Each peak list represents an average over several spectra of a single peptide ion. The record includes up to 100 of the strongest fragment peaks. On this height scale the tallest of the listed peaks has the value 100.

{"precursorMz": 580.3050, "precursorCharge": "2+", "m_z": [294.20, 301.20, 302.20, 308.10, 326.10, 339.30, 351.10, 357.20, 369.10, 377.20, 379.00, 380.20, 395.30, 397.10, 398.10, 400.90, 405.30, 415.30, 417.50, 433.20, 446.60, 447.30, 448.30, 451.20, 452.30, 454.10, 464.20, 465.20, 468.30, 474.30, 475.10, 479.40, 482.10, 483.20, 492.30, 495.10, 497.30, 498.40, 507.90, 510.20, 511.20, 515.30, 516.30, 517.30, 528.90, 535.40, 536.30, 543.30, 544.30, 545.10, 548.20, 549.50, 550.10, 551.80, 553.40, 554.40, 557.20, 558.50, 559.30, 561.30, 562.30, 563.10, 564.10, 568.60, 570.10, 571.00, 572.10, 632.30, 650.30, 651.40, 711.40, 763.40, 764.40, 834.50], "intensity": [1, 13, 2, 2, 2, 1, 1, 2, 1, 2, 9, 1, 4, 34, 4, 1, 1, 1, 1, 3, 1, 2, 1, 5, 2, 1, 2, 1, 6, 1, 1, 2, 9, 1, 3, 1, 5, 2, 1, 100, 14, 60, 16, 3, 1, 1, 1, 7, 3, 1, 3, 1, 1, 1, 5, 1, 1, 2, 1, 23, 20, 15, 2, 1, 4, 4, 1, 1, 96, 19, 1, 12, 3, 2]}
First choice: E[Glu->pyro-Glu]ITALAPSTM[Oxidation]K
Posterior probability: 99%
Mods: cyclisation to pyroglutamate on E1 and oxidation on M10 | Matched intensity: 60% | Stretches of unproven order: E1-I2, T3-A4, A6-P7, T9-K11
Peak annotations:
308.10: b3-H2O
379.00: b4-H2O
395.30: y3
397.10: b4
398.10: b4+i
464.20: y4-H2O
468.30: y9^2
482.10: y4
483.20: y4+i
492.30: b5-H2O
510.20: b5
511.20: b5+i
561.30: y5-H2O
650.30: y6
651.40: y6+i
763.40: y7
764.40: y7+i

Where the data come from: Taxon: Rattus norvegicus. MS2 fragmentation method: CID. Fragment tolerance: 0.5 m/z.